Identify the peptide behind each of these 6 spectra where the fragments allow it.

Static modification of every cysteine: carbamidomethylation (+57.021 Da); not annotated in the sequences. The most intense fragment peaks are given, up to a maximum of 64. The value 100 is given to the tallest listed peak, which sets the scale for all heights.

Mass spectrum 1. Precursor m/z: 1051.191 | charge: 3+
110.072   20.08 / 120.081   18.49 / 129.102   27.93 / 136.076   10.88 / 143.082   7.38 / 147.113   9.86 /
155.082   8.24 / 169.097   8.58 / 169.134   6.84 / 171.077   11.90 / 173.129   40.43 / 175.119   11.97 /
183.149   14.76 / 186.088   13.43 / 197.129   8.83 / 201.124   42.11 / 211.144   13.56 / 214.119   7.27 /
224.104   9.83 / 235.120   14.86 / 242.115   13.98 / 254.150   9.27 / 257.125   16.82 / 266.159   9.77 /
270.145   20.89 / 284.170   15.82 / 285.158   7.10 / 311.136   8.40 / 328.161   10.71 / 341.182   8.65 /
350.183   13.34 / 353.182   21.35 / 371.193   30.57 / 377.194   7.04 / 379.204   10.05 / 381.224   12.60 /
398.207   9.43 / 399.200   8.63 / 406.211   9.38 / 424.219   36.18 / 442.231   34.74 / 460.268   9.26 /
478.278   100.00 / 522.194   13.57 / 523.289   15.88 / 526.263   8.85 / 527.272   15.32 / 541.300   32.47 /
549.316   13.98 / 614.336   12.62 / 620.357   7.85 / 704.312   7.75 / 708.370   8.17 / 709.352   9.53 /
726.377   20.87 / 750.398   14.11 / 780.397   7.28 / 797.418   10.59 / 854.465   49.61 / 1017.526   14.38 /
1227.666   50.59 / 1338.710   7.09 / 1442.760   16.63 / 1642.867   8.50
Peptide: SLS[+79.9663]TAVNAAANAASSLTVSQPIYPHAAPPHK - 80% or SLST[+79.9663]AVNAAANAASSLTVSQPIYPHAAPPHK - 15%
Precursor neutral mass: 3150.551 Da
Identified fragments (best match):
110.072   20.08 <imm H> / 120.081   18.49 <unassigned> / 129.102   27.93 <y1-18> / 136.076   10.88 <imm Y> / 143.082   7.38 <AA internal> / 147.113   9.86 <y1> /
155.082   8.24 <unassigned> / 169.097   8.58 <AP internal> / 169.134   6.84 <unassigned> / 171.077   11.90 <unassigned> / 173.129   40.43 <a2> / 175.119   11.97 <unassigned> /
183.149   14.76 <PI-28 internal> / 186.088   13.43 <NA internal> / 197.129   8.83 <unassigned> / 201.124   42.11 <b2> / 211.144   13.56 <PI internal> / 214.119   7.27 <VN internal> /
224.104   9.83 <unassigned> / 235.120   14.86 <PH internal> / 242.115   13.98 <unassigned> / 254.150   9.27 <unassigned> / 257.125   16.82 <NAA internal> / 266.159   9.77 <y2-18> /
270.145   20.89 <b3-98> / 284.170   15.82 <y2> / 285.158   7.10 <AVN internal> / 311.136   8.40 <unassigned> / 328.161   10.71 <NAAA internal> / 341.182   8.65 <unassigned> /
350.183   13.34 <unassigned> / 353.182   21.35 <unassigned> / 371.193   30.57 <b4-98> / 377.194   7.04 <PHAA internal> / 379.204   10.05 <y7(2+)> / 381.224   12.60 <y3> /
398.207   9.43 <unassigned> / 399.200   8.63 <unassigned> / 406.211   9.38 <unassigned> / 424.219   36.18 <unassigned> / 442.231   34.74 <b5-98> / 460.268   9.26 <y4-18> /
478.278   100.00 <y4> / 522.194   13.57 <b5-18> / 523.289   15.88 <unassigned> / 526.263   8.85 <unassigned> / 527.272   15.32 <unassigned> / 541.300   32.47 <b6-98> /
549.316   13.98 <y5> / 614.336   12.62 <y11(2+)> / 620.357   7.85 <y6> / 704.312   7.75 <unassigned> / 708.370   8.17 <unassigned> / 709.352   9.53 <unassigned> /
726.377   20.87 <b8-98> / 750.398   14.11 <unassigned> / 780.397   7.28 <unassigned> / 797.418   10.59 <b9-98> / 854.465   49.61 <y8> / 1017.526   14.38 <y9> /
1227.666   50.59 <y11> / 1338.710   7.09 <y12-17> / 1442.760   16.63 <y13> / 1642.867   8.50 <y15>

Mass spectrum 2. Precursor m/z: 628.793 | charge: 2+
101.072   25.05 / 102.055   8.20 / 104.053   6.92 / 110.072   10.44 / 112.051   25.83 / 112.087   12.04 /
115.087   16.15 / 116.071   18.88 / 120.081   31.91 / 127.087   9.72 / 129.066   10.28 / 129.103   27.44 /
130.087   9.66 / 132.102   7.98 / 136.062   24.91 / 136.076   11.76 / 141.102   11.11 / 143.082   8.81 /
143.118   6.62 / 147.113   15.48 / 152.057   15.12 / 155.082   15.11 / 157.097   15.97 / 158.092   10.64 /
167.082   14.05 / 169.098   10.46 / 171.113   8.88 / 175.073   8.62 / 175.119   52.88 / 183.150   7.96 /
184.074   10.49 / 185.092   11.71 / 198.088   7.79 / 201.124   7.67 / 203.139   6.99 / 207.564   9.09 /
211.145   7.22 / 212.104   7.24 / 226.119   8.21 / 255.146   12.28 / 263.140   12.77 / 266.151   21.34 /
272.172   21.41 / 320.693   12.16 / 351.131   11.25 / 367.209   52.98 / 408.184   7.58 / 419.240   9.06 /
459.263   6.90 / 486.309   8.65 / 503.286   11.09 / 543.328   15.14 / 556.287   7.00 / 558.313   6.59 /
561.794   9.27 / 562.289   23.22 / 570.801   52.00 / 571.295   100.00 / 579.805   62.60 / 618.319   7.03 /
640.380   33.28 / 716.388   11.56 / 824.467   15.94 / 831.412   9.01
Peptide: QS[+79.9663]LDSARFPR - 95%
PTMs: phosphorylation on S2; Molecular formula: C50H82N17O19P; Precursor neutral mass: 1255.571 Da
Identified fragments:
101.072   25.05 <a1> / 102.055   8.20 <unassigned> / 104.053   6.92 <unassigned> / 110.072   10.44 <unassigned> / 112.051   25.83 <unassigned> / 112.087   12.04 <imm R-17> /
115.087   16.15 <unassigned> / 116.071   18.88 <unassigned> / 120.081   31.91 <imm F> / 127.087   9.72 <unassigned> / 129.066   10.28 <unassigned> / 129.103   27.44 <unassigned> /
130.087   9.66 <unassigned> / 132.102   7.98 <unassigned> / 136.062   24.91 <unassigned> / 136.076   11.76 <unassigned> / 141.102   11.11 <unassigned> / 143.082   8.81 <unassigned> /
143.118   6.62 <unassigned> / 147.113   15.48 <unassigned> / 152.057   15.12 <unassigned> / 155.082   15.11 <unassigned> / 157.097   15.97 <unassigned> / 158.092   10.64 <y1-17> /
167.082   14.05 <unassigned> / 169.098   10.46 <unassigned> / 171.113   8.88 <unassigned> / 175.073   8.62 <unassigned> / 175.119   52.88 <y1> / 183.150   7.96 <unassigned> /
184.074   10.49 <unassigned> / 185.092   11.71 <unassigned> / 198.088   7.79 <b2-98> / 201.124   7.67 <unassigned> / 203.139   6.99 <unassigned> / 207.564   9.09 <unassigned> /
211.145   7.22 <unassigned> / 212.104   7.24 <unassigned> / 226.119   8.21 <unassigned> / 255.146   12.28 <y2-17> / 263.140   12.77 <unassigned> / 266.151   21.34 <unassigned> /
272.172   21.41 <y2> / 320.693   12.16 <unassigned> / 351.131   11.25 <unassigned> / 367.209   52.98 <y6(2+)> / 408.184   7.58 <unassigned> / 419.240   9.06 <y3> /
459.263   6.90 <unassigned> / 486.309   8.65 <unassigned> / 503.286   11.09 <unassigned> / 543.328   15.14 <unassigned> / 556.287   7.00 <unassigned> / 558.313   6.59 <y4-17> /
561.794   9.27 <unassigned> / 562.289   23.22 <unassigned> / 570.801   52.00 <unassigned> / 571.295   100.00 <unassigned> / 579.805   62.60 <precursor-98(2+)> / 618.319   7.03 <unassigned> /
640.380   33.28 <unassigned> / 716.388   11.56 <y6-17> / 824.467   15.94 <unassigned> / 831.412   9.01 <y7-17>

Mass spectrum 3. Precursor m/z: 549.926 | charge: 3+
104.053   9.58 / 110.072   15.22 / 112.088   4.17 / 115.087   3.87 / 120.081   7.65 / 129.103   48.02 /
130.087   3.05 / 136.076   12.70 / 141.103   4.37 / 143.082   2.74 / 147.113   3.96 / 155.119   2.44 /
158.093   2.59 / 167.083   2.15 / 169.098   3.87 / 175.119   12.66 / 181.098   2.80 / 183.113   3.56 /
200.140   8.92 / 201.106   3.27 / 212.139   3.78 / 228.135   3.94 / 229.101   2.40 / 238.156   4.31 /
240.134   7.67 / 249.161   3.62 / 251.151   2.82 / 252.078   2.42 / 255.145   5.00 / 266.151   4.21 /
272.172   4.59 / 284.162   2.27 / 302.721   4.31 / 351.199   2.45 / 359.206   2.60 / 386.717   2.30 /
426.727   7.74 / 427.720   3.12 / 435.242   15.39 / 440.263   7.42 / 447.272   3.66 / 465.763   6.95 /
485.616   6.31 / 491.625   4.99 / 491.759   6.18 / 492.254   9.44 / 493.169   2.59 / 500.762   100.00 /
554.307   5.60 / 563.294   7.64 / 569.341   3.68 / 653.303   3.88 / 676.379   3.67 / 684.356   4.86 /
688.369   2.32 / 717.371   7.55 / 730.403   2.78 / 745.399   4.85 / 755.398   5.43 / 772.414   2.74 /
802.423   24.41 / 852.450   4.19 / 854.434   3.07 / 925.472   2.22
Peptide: S[+79.9663]TLNLNAHYNPAPR - 60% or ST[+79.9663]LNLNAHYNPAPR - 40%
Precursor neutral mass: 1646.756 Da
Identified fragments (best match):
104.053   9.58 <unassigned> / 110.072   15.22 <imm H> / 112.088   4.17 <imm R-17> / 115.087   3.87 <unassigned> / 120.081   7.65 <unassigned> / 129.103   48.02 <unassigned> /
130.087   3.05 <unassigned> / 136.076   12.70 <imm Y> / 141.103   4.37 <unassigned> / 143.082   2.74 <unassigned> / 147.113   3.96 <unassigned> / 155.119   2.44 <unassigned> /
158.093   2.59 <y1-17> / 167.083   2.15 <unassigned> / 169.098   3.87 <unassigned> / 175.119   12.66 <y1> / 181.098   2.80 <unassigned> / 183.113   3.56 <unassigned> /
200.140   8.92 <unassigned> / 201.106   3.27 <unassigned> / 212.139   3.78 <unassigned> / 228.135   3.94 <unassigned> / 229.101   2.40 <unassigned> / 238.156   4.31 <unassigned> /
240.134   7.67 <unassigned> / 249.161   3.62 <unassigned> / 251.151   2.82 <unassigned> / 252.078   2.42 <unassigned> / 255.145   5.00 <y2-17> / 266.151   4.21 <unassigned> /
272.172   4.59 <y2> / 284.162   2.27 <b3-98> / 302.721   4.31 <unassigned> / 351.199   2.45 <unassigned> / 359.206   2.60 <unassigned> / 386.717   2.30 <unassigned> /
426.727   7.74 <unassigned> / 427.720   3.12 <y7(2+)> / 435.242   15.39 <unassigned> / 440.263   7.42 <y4> / 447.272   3.66 <unassigned> / 465.763   6.95 <unassigned> /
485.616   6.31 <unassigned> / 491.625   4.99 <unassigned> / 491.759   6.18 <unassigned> / 492.254   9.44 <unassigned> / 493.169   2.59 <unassigned> / 500.762   100.00 <unassigned> /
554.307   5.60 <y5> / 563.294   7.64 <unassigned> / 569.341   3.68 <unassigned> / 653.303   3.88 <unassigned> / 676.379   3.67 <unassigned> / 684.356   4.86 <unassigned> /
688.369   2.32 <unassigned> / 717.371   7.55 <y6> / 730.403   2.78 <unassigned> / 745.399   4.85 <unassigned> / 755.398   5.43 <unassigned> / 772.414   2.74 <unassigned> /
802.423   24.41 <unassigned> / 852.450   4.19 <unassigned> / 854.434   3.07 <y7> / 925.472   2.22 <y8>

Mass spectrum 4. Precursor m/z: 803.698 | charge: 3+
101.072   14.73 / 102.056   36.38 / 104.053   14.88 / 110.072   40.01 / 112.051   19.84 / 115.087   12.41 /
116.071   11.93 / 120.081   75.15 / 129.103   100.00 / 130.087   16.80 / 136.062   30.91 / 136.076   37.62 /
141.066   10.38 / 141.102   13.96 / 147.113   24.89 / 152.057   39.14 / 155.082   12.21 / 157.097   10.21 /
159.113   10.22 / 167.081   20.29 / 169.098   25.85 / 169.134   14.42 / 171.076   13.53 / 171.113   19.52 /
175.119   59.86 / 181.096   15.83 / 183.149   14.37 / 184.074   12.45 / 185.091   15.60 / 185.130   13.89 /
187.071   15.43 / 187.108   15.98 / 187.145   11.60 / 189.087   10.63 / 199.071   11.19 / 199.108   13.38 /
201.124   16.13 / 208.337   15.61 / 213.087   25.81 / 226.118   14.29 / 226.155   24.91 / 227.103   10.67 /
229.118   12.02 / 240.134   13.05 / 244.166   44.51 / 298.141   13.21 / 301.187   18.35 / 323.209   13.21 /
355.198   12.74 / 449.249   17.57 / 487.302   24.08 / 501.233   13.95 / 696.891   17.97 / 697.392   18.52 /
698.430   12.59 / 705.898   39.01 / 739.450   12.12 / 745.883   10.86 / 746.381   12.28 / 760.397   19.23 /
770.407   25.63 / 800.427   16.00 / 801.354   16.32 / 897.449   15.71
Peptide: GEKADPDIAIDEVS[+79.9663]ESGEPSRK - 85%
PTMs: phosphorylation on S14; Molecular formula: C96H158N27O43P; Precursor neutral mass: 2408.072 Da
Identified fragments:
101.072   14.73 <unassigned> / 102.056   36.38 <imm E> / 104.053   14.88 <unassigned> / 110.072   40.01 <unassigned> / 112.051   19.84 <unassigned> / 115.087   12.41 <unassigned> /
116.071   11.93 <unassigned> / 120.081   75.15 <unassigned> / 129.103   100.00 <y1-18> / 130.087   16.80 <y1-17> / 136.062   30.91 <unassigned> / 136.076   37.62 <unassigned> /
141.066   10.38 <unassigned> / 141.102   13.96 <unassigned> / 147.113   24.89 <y1> / 152.057   39.14 <unassigned> / 155.082   12.21 <unassigned> / 157.097   10.21 <unassigned> /
159.113   10.22 <unassigned> / 167.081   20.29 <unassigned> / 169.098   25.85 <unassigned> / 169.134   14.42 <unassigned> / 171.076   13.53 <unassigned> / 171.113   19.52 <unassigned> /
175.119   59.86 <unassigned> / 181.096   15.83 <unassigned> / 183.149   14.37 <unassigned> / 184.074   12.45 <unassigned> / 185.091   15.60 <b4-17(2+)> / 185.130   13.89 <unassigned> /
187.071   15.43 <b2> / 187.108   15.98 <unassigned> / 187.145   11.60 <unassigned> / 189.087   10.63 <unassigned> / 199.071   11.19 <unassigned> / 199.108   13.38 <unassigned> /
201.124   16.13 <unassigned> / 208.337   15.61 <unassigned> / 213.087   25.81 <unassigned> / 226.118   14.29 <unassigned> / 226.155   24.91 <unassigned> / 227.103   10.67 <unassigned> /
229.118   12.02 <unassigned> / 240.134   13.05 <unassigned> / 244.166   44.51 <unassigned> / 298.141   13.21 <b3-17> / 301.187   18.35 <unassigned> / 323.209   13.21 <unassigned> /
355.198   12.74 <unassigned> / 449.249   17.57 <unassigned> / 487.302   24.08 <y4> / 501.233   13.95 <b5> / 696.891   17.97 <unassigned> / 697.392   18.52 <unassigned> /
698.430   12.59 <unassigned> / 705.898   39.01 <unassigned> / 739.450   12.12 <unassigned> / 745.883   10.86 <unassigned> / 746.381   12.28 <unassigned> / 760.397   19.23 <y7> /
770.407   25.63 <unassigned> / 800.427   16.00 <unassigned> / 801.354   16.32 <unassigned> / 897.449   15.71 <b9>

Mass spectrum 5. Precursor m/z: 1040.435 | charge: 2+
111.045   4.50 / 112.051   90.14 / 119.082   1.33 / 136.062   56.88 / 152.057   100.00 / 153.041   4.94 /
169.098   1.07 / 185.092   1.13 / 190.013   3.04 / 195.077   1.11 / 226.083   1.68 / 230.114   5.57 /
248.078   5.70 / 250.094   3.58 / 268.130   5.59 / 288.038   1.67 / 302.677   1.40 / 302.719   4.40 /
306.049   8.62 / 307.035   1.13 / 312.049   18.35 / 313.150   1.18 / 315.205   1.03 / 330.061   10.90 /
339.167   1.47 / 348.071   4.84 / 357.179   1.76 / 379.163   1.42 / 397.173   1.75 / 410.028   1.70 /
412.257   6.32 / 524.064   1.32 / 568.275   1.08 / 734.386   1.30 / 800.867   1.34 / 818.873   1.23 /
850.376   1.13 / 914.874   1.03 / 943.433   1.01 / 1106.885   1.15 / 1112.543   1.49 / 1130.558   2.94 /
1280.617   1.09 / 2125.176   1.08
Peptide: TQPST[+79.9663]APAPPSDPSSS[+79.9663]PPAK - 25% or TQPS[+79.9663]TAPAPPSDPSSS[+79.9663]PPAK - 15% or TQPST[+79.9663]APAPPSDPSS[+79.9663]SPPAK - 10% or TQPST[+79.9663]APAPPSDPS[+79.9663]SSPPAK - 5%
Precursor neutral mass: 2078.855 Da
Identified fragments (best match):
111.045   4.50 <unassigned> / 112.051   90.14 <unassigned> / 119.082   1.33 <unassigned> / 136.062   56.88 <unassigned> / 152.057   100.00 <unassigned> / 153.041   4.94 <unassigned> /
169.098   1.07 <unassigned> / 185.092   1.13 <unassigned> / 190.013   3.04 <unassigned> / 195.077   1.11 <unassigned> / 226.083   1.68 <unassigned> / 230.114   5.57 <b2> /
248.078   5.70 <unassigned> / 250.094   3.58 <unassigned> / 268.130   5.59 <unassigned> / 288.038   1.67 <unassigned> / 302.677   1.40 <unassigned> / 302.719   4.40 <unassigned> /
306.049   8.62 <unassigned> / 307.035   1.13 <unassigned> / 312.049   18.35 <unassigned> / 313.150   1.18 <unassigned> / 315.205   1.03 <y3> / 330.061   10.90 <unassigned> /
339.167   1.47 <unassigned> / 348.071   4.84 <unassigned> / 357.179   1.76 <unassigned> / 379.163   1.42 <unassigned> / 397.173   1.75 <b4-17> / 410.028   1.70 <unassigned> /
412.257   6.32 <y4> / 524.064   1.32 <unassigned> / 568.275   1.08 <b6-98> / 734.386   1.30 <unassigned> / 800.867   1.34 <unassigned> / 818.873   1.23 <unassigned> /
850.376   1.13 <y8> / 914.874   1.03 <unassigned> / 943.433   1.01 <unassigned> / 1106.885   1.15 <unassigned> / 1112.543   1.49 <unassigned> / 1130.558   2.94 <unassigned> /
1280.617   1.09 <unassigned> / 2125.176   1.08 <unassigned>

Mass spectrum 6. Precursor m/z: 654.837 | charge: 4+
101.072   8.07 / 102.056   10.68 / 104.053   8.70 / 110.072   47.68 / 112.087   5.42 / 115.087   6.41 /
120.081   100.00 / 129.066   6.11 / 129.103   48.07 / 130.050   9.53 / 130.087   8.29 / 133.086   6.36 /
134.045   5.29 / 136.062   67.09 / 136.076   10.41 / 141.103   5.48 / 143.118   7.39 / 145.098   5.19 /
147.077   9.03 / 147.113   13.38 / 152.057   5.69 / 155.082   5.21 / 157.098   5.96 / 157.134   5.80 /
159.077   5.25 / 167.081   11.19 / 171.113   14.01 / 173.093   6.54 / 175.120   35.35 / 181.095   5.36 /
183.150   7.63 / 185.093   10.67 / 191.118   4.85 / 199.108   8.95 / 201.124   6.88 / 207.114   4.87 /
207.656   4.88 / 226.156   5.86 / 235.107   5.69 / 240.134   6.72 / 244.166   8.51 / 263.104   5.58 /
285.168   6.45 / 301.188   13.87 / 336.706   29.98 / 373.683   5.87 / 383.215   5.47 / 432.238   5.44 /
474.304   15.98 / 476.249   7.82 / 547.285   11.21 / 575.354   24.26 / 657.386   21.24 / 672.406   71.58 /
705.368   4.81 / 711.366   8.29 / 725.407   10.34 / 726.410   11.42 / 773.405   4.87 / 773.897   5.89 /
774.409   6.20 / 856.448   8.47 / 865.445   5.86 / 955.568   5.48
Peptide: QRFPKS[+79.9663]PTSALHSGSPSVPTSVLR - 40% or QRFPKSPTSALHSGS[+79.9663]PSVPTSVLR - 25% or QRFPKSPTSALHS[+79.9663]GSPSVPTSVLR - 10% or QRFPKSPTS[+79.9663]ALHSGSPSVPTSVLR - 5%
Precursor neutral mass: 2615.319 Da
Identified fragments (best match):
101.072   8.07 <a1> / 102.056   10.68 <unassigned> / 104.053   8.70 <unassigned> / 110.072   47.68 <imm H> / 112.087   5.42 <imm R-17> / 115.087   6.41 <unassigned> /
120.081   100.00 <imm F> / 129.066   6.11 <unassigned> / 129.103   48.07 <unassigned> / 130.050   9.53 <unassigned> / 130.087   8.29 <unassigned> / 133.086   6.36 <unassigned> /
134.045   5.29 <unassigned> / 136.062   67.09 <unassigned> / 136.076   10.41 <unassigned> / 141.103   5.48 <unassigned> / 143.118   7.39 <unassigned> / 145.098   5.19 <unassigned> /
147.077   9.03 <unassigned> / 147.113   13.38 <unassigned> / 152.057   5.69 <unassigned> / 155.082   5.21 <unassigned> / 157.098   5.96 <SP-28 internal> / 157.134   5.80 <unassigned> /
159.077   5.25 <SA internal> / 167.081   11.19 <SP-18 internal> / 171.113   14.01 <PT-28 internal> / 173.093   6.54 <unassigned> / 175.120   35.35 <y1> / 181.095   5.36 <unassigned> /
183.150   7.63 <unassigned> / 185.093   10.67 <SP internal> / 191.118   4.85 <unassigned> / 199.108   8.95 <PT internal> / 201.124   6.88 <unassigned> / 207.114   4.87 <unassigned> /
207.656   4.88 <unassigned> / 226.156   5.86 <PK internal> / 235.107   5.69 <unassigned> / 240.134   6.72 <unassigned> / 244.166   8.51 <unassigned> / 263.104   5.58 <unassigned> /
285.168   6.45 <b2> / 301.188   13.87 <unassigned> / 336.706   29.98 <y6(2+)> / 373.683   5.87 <unassigned> / 383.215   5.47 <unassigned> / 432.238   5.44 <b3> /
474.304   15.98 <y4> / 476.249   7.82 <unassigned> / 547.285   11.21 <unassigned> / 575.354   24.26 <y5> / 657.386   21.24 <b5> / 672.406   71.58 <y6> /
705.368   4.81 <unassigned> / 711.366   8.29 <unassigned> / 725.407   10.34 <unassigned> / 726.410   11.42 <b6-98> / 773.405   4.87 <unassigned> / 773.897   5.89 <unassigned> /
774.409   6.20 <unassigned> / 856.448   8.47 <unassigned> / 865.445   5.86 <unassigned> / 955.568   5.48 <y9>

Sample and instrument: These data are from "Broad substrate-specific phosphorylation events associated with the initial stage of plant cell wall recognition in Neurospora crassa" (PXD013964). In terms of species, the sample is from Neurospora crassa. Proteins were digested with trypsin. Tandem mass spectra were obtained on Q Exactive.